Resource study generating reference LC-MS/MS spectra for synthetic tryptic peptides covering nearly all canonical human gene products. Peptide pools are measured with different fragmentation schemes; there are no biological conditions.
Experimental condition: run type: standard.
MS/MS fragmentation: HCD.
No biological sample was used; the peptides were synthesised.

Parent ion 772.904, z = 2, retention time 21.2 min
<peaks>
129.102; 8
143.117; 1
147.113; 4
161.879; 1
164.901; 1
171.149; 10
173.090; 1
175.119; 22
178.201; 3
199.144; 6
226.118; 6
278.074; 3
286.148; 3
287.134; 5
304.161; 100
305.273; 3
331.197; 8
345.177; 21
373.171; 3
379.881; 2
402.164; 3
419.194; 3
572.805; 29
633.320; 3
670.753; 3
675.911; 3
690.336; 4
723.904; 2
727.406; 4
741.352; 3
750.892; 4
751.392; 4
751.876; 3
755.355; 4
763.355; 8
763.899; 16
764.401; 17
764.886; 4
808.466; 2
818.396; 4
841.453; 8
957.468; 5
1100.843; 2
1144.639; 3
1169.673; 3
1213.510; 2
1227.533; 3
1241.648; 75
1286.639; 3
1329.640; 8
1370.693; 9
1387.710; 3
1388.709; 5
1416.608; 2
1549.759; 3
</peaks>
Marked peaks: y1 +R 175.12, y2 +E 304.16, y3 +D 419.19, y5 +TI 633.32, y6 +G 690.34, y7 +Q 818.40, y10^2 +AVR 572.81, b2 +VV 199.14, b7 727.41, b12 1241.65, b13 +E 1370.69, y2-H2O 286.15, y2-NH3 287.13, y3-NH3 402.16, y8-NH3 957.47, y12-NH3 1329.64, a2 171.15, p-H2O^2 763.90, p-NH3^2 764.40, internal VSDA 373.17
Suggested sequence: VVSDAVRQGTIDER
Assignment confidence: 0.99
Modified residues: none
Theoretical neutral mass: 1543.7954 Da
Backbone bonds with an ion: 8 of 13